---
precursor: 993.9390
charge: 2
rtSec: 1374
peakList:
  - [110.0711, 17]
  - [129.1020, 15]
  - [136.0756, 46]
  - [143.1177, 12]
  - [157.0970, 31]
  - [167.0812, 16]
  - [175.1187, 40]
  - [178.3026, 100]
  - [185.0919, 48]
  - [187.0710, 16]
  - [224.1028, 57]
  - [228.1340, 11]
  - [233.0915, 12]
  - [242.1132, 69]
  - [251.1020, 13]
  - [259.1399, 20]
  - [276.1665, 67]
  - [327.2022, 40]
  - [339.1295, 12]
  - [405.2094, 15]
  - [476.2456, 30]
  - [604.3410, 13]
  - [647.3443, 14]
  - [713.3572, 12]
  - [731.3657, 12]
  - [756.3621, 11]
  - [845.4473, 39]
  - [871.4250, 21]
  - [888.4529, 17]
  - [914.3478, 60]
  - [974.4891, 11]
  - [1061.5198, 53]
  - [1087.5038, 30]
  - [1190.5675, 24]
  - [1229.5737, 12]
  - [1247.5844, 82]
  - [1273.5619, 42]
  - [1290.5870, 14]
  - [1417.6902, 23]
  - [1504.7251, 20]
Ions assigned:
136.0756  imm Y
175.1187  y1
224.1028  internal PSG-H2O
228.1340  internal GLG
242.1132  internal PSG
251.1020  a2
259.1399  y2-NH3
276.1665  y2
405.2094  y3
476.2456  y4
647.3443  y5
731.3657  y6-NH3
888.4529  y8-CH4SO
1290.5870  y12-CH4SO
Peptide call: YDPSGLGESEGM[+15.9949]TK[+43.0058]AETR
Chance of being right: 30%
Close rivals: [+43.0058]-YDPSGLGESEGM[+15.9949]TKAETR, 5%
Precursor neutral mass: 1985.863 Da

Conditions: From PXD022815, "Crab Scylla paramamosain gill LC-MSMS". This sample is of Scylla paramamosain origin. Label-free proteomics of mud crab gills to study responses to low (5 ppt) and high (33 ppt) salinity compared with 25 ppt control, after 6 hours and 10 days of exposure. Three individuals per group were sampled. Digest: trypsin. Fragmentation by HCD; spectra measured on Orbitrap Fusion Lumos.